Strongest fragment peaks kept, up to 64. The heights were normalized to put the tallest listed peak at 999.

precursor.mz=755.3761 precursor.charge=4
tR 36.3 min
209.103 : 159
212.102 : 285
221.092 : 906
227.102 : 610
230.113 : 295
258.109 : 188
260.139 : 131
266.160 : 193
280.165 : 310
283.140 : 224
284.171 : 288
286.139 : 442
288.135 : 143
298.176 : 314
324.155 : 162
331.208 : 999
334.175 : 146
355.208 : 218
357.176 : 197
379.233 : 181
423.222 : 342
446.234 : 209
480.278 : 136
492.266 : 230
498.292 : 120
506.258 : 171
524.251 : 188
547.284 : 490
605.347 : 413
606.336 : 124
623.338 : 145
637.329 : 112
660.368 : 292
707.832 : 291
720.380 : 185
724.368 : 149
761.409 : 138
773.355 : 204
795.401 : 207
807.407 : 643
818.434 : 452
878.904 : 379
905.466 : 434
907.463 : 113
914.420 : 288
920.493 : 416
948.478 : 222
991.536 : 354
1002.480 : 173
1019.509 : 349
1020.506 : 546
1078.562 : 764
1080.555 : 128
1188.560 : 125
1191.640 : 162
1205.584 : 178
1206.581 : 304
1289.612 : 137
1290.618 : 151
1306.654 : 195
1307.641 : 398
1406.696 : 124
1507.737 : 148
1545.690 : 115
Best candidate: none found
Neutral mass: 3017.475 Da

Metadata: The digest was prepared with trypsin. Setup: Q Exactive HF, HCD.